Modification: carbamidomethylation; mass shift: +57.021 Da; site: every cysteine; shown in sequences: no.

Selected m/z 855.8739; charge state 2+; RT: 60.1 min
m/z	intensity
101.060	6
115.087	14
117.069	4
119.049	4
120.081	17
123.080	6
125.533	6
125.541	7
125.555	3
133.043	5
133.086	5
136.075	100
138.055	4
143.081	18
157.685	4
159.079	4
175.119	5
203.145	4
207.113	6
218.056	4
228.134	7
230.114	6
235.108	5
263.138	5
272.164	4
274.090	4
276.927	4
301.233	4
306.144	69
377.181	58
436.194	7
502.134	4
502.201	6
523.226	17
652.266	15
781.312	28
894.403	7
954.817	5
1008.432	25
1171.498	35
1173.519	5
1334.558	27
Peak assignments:
136.075: immonium Y
306.144: b2
377.181: b3
1171.498: y9
781.312: y6
1334.558: y10
1008.432: y8
143.081: b1
523.226: y4
652.266: y5
115.087: a1
228.134: NL internal
436.194: y3
894.403: y7
207.113: YA-CO internal
175.119: y1
235.108: YA internal
133.043: immonium C(cam)
Putative peptide: (+43.01)-VYAYYNLEESCTR
Confidence in the match: probable
Mods: carbamylation on the N-terminus
Monoisotopic mass: 1709.7355 Da
Cleavages seen: 11 of 12
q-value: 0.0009
Organism: Homo sapiens
Observed mass: 1709.733 Da

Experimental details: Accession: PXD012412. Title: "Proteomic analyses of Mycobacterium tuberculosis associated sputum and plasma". Species in the dataset: Mycobacterium tuberculosis and Homo sapiens. Sample conditions: material: blood plasma; extract: FASP tryptic digest. Peptides were generated by digestion with trypsin. The spectra come from Q Exactive, and fragmentation was by HCD.